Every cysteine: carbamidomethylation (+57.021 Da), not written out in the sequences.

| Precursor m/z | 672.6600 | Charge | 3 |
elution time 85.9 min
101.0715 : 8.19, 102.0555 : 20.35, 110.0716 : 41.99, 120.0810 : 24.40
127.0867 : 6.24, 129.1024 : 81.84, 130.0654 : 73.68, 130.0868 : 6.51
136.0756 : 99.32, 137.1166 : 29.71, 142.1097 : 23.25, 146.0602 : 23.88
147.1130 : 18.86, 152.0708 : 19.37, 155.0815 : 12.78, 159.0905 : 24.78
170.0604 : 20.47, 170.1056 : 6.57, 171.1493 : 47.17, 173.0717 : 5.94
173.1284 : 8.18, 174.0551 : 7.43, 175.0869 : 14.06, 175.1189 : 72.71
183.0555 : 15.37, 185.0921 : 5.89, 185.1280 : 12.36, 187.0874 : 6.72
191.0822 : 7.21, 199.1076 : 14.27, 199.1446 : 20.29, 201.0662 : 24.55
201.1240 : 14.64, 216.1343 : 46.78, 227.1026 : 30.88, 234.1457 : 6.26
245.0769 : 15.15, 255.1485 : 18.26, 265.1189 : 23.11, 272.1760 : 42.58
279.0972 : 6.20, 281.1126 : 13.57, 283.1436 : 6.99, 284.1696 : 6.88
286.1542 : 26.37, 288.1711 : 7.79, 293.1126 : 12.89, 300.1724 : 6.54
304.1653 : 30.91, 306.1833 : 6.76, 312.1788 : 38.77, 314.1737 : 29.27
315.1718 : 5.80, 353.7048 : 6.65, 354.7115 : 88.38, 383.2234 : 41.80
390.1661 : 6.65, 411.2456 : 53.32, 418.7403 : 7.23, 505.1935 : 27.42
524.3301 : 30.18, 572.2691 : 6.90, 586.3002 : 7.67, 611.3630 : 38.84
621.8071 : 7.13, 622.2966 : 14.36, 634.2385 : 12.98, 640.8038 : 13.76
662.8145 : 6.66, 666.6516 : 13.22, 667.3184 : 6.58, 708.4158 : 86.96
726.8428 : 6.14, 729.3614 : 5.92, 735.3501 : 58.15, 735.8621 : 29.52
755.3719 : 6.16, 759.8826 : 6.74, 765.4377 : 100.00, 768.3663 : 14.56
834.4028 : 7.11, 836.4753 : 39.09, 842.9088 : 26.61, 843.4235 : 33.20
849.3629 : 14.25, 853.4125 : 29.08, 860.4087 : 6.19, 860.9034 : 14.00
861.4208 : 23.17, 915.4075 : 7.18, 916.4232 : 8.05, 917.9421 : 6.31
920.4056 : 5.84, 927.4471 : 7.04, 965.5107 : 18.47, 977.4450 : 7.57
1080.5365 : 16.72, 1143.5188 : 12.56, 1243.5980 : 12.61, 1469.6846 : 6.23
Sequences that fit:
#1 WISKQEYDEAGPSIVHR via the M+1 peak | 55%
#2 WISKQ(deam)EYDEAGPSIVHR | 35%
Identified fragments (best match):
- imm. Q, 101.0715
- imm. E, 102.0555
- imm. H, 110.0716
- GP-CO internal, 127.0867
- imm. Y, 136.0756
- GP internal, 155.0815
- imm. W, 159.0905
- IS-CO internal, 173.1284
- y1, 175.1189
- PS internal, 185.0921
- IS internal, 201.1240
- SK internal, 216.1343
- DE internal, 245.0769
- EY-CO internal, 265.1189
- a2, 272.1760
- YD internal, 279.0972
- EY internal, 293.1126
- b2, 300.1724
- y5++, 306.1833
- y2, 312.1788
- y6++, 354.7115
- y7++, 383.2234
- y3, 411.2456
- y8++, 418.7403
- y4, 524.3301
- y5, 611.3630
- y6, 708.4158
- b6-NH3, 755.3719
- y7, 765.4377
- y8, 836.4753
- b15-H2O++, 843.4235
- y9, 965.5107
- y10, 1080.5365
- y11, 1243.5980

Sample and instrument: The sample was sourced from Homo sapiens. Sample conditions: material: prostate tissue, formalin-fixed paraffin-embedded; method: Super-SILAC spike-in standard, SAX fractionation, Q Exactive; extract: whole cell protein extract, FASP digest. For these spectra the fragmentation method was HCD.